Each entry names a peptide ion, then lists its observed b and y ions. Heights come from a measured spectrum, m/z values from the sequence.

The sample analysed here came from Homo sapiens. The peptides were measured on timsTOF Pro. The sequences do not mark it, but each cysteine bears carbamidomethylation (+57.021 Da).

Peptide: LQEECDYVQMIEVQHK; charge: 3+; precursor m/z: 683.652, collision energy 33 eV
(500.235,90) "b4"
(511.299,40) "y4"
(640.341,62) "y5"
(753.425,54) "y6"
(775.293,35) "b6"
(775.361,43) "y12²⁺"
(839.882,36) "y13²⁺"
(884.466,62) "y7"
(904.403,73) "y14²⁺"
(938.356,100) "b7"
(1012.524,48) "y8"
(1165.483,38) "b9"

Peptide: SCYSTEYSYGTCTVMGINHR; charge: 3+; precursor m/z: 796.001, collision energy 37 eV
(248.070,54) "b2"
(411.133,64) "b3"
(426.221,100) "y3"
(498.165,12) "b4"
(596.326,58) "y5"
(599.213,39) "b5"
(623.295,37) "y11²⁺"
(704.827,49) "y12²⁺"
(727.367,96) "y6"
(728.256,34) "b6"
(748.343,29) "y13²⁺"
(826.435,32) "y7"
(829.874,55) "y14²⁺"
(891.319,34) "b7"
(894.396,71) "y15²⁺"
(927.483,61) "y8"
(944.919,46) "y16²⁺"
(978.351,51) "b8"
(988.435,47) "y17²⁺"
(1069.967,56) "y18²⁺"
(1087.514,72) "y9"
(1188.561,12) "y10"
(1245.583,67) "y11"
(1408.646,38) "y12"
(1560.562,55) "b13"

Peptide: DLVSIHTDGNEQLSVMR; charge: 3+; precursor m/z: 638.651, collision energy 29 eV
(405.228,100) "y3"
(492.260,39) "y4"
(605.344,57) "y5"
(655.305,58) "b12²⁺"
(693.825,59) "y12²⁺"
(733.403,39) "y6"
(793.883,20) "y14²⁺"
(843.417,47) "y15²⁺"
(938.458,45) "b9"
(1249.584,22) "y11"